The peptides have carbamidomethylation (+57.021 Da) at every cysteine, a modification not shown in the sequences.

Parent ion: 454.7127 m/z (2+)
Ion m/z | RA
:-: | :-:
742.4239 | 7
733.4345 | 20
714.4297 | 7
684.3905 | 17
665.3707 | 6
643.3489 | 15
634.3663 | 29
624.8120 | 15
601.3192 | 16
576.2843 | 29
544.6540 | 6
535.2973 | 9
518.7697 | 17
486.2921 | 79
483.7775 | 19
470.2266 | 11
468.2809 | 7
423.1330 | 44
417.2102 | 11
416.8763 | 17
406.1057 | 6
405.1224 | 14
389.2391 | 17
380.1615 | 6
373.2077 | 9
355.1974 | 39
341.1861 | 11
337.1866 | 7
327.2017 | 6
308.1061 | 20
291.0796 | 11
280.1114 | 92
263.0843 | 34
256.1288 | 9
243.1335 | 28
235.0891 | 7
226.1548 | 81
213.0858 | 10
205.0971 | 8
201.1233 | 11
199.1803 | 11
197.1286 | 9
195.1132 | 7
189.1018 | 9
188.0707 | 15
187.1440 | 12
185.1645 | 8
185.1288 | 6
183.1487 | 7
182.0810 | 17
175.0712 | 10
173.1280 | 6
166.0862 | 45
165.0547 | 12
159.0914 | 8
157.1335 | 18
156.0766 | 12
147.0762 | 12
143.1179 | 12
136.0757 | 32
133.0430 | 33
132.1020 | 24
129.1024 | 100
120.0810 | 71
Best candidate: CFDPKEL
Match probability: 98%
Molecular formula: C40H61N9O13S
Calculated mass: 907.4110 Da
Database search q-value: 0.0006
From protein: Activating signal cointegrator 1 complex subunit 3 (ASCC3, Q8N3C0)
Position in protein: 366-372
Specificity: one end was not made by the enzyme
Order not fixed by the main ion series: C1-F2, K5-E6
Ion assignments: a2 (280.1114); y4 (486.2921); Imm-F (120.0810); b3 (423.1330); int(PKE) (355.1974); a1 (133.0430); y2-H2O (243.1335); y1 (132.1020); b2 (308.1061); y3 (389.2391); y5 (601.3192); b3-H2O (405.1224); int(DPKE) (470.2266); y4-H2O (468.2809); int(PKE-H2O) (337.1866); b6-H2O^2+ (380.1615)

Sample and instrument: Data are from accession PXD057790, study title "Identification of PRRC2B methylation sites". The sample is from Homo sapiens. Experimental condition: strain: HEK 293T; extract: chymotrypsin digest. Proteins were subjected to digestion with chymotrypsin. The spectra come from Q Exactive, and fragmentation was by HCD.